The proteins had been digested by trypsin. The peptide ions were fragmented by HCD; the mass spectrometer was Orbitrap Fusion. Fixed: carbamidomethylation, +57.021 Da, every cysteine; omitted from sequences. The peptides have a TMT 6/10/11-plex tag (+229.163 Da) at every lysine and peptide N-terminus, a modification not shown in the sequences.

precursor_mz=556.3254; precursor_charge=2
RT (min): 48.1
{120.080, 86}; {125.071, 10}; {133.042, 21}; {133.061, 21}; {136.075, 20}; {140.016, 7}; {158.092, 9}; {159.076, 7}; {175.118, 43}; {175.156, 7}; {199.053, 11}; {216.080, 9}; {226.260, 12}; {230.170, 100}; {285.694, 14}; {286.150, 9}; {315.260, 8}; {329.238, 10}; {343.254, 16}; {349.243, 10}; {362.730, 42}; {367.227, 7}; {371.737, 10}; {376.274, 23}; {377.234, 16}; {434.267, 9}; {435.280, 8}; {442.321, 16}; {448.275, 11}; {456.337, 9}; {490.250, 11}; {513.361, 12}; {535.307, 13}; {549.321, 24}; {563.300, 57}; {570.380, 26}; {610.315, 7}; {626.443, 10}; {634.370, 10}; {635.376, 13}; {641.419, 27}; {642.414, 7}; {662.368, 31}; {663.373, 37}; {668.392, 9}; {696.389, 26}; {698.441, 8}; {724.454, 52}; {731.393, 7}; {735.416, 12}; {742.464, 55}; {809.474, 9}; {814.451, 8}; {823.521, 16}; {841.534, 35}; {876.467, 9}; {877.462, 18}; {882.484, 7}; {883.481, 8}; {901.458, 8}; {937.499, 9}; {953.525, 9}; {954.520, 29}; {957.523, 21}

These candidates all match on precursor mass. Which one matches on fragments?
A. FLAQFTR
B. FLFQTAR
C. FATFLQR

The answer is C, FATFLQR. Number of matched b and y ions: 3 for A, 3 for B and 7 for C.

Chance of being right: 95%
Assignments: y1 +R at 175.118, y6 at 735.416, b1 +F at 377.234, b2 +A at 448.275, b3 +T at 549.321, b4 +F at 696.389, b5 +L at 809.474, y1-NH3 at 158.092, y2-NH3 at 286.150, a1 at 349.243, a4 at 668.392, immonium F at 120.080, cleaved tag at 230.170